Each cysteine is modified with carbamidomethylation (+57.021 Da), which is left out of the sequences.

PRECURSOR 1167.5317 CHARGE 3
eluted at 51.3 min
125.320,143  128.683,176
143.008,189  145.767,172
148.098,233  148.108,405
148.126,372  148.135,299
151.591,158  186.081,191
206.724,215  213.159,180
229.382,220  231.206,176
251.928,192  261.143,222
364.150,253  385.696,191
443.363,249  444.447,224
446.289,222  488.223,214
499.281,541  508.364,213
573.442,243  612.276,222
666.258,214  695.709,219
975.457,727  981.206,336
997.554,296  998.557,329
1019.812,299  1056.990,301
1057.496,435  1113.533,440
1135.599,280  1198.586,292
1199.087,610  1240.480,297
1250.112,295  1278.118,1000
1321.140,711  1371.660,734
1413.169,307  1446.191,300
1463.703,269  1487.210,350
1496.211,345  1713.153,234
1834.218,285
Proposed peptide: SEFM[Oxidation]TM[Oxidation]TSGTGLLYSTFSHYDDVRPGEVGQR
Match confidence: highly likely
Lower-ranked matches: -
PTMs: oxidation on M4 and oxidation on M6
Chemical formula: C150H226N40O53S2
Monoisotopic mass: 3499.5660 Da
Cleavages seen: 8 of 30
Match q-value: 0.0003
Protein: Large ribosomal subunit assembly factor BipA (bipA, P0A3B3)
Position in protein: 453-483
Protein's organism: Escherichia coli
Observed mass: 3499.573 Da
Residues the ladder does not order: S1-F3, M4-M6, S8-T10, G11-L12, S15-D22, V23-R31
Fragment annotation: 364.150 [b3], 499.281 [y9^2], 975.457 [y17^2], 997.554 [y9], 998.557 [y9 iso1], 1056.990 [y18^2], 1057.496 [y18^2 iso1], 1113.533 [y19^2], 1198.586 [y21^2], 1199.087 [y21^2 iso1], 1321.140 [y24^2], 1371.660 [y25^2]

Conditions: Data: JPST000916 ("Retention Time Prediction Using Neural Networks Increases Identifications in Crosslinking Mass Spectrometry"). The sample under study is from Escherichia coli. The study develops a neural network (xiRT) to predict chromatographic retention times of crosslinked peptides and uses them to rescore crosslink identifications. Data come from a DSS-crosslinked E. coli lysate separated by SEC, SCX, hSAX and reversed-phase chromatography, and from a crosslinked Fanconi anaemia monoubiquitin ligase complex separated by SCX and reversed phase. Sample details: material: Fanconi anaemia monoubiquitin ligase complex; extract: SCX fractionation; fraction: SCX 25 to 28. Cleaved with trypsin. Analysis was carried out on Q Exactive.